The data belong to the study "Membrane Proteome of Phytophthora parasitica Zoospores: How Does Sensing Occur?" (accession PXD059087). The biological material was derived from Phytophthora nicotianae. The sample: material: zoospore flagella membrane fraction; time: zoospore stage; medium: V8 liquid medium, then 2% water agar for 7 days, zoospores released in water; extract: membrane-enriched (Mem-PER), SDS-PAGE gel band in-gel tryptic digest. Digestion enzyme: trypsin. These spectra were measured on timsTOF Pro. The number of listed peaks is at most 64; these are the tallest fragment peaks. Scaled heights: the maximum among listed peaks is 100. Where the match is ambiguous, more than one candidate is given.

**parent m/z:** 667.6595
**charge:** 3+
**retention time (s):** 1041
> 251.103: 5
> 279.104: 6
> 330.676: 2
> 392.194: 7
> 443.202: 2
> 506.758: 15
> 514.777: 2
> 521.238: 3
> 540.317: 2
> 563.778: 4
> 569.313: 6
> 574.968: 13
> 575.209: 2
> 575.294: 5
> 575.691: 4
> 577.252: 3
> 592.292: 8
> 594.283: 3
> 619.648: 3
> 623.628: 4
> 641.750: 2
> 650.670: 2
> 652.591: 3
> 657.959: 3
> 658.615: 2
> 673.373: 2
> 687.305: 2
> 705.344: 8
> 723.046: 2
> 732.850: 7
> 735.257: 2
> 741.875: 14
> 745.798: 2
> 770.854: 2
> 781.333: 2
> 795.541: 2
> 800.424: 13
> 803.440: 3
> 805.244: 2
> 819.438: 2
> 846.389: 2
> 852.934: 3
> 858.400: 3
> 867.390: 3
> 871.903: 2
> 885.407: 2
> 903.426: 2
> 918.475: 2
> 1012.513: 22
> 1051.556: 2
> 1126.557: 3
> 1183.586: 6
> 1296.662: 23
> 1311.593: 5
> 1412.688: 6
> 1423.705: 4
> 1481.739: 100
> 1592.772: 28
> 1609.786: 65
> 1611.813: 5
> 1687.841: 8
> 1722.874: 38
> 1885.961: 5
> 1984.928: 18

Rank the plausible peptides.
DYLQGQIGNPDGADAPNKK (confidence 99%)

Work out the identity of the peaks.
251.103 a2, 506.758 y10++, 540.317 y5-NH3, 563.778 y11++, 574.968 y17+++, 577.252 b5, 592.292 y12++, 687.305 b6-H2O, 732.850 y15-NH3++, 800.424 y8, 852.934 y17-H2O++, 858.400 b8-NH3, 1012.513 y10, 1126.557 y11, 1183.586 y12, 1296.662 y13, 1311.593 b13-H2O, 1481.739 y15, 1592.772 y16-NH3, 1609.786 y16, 1722.874 y17, 1885.961 y18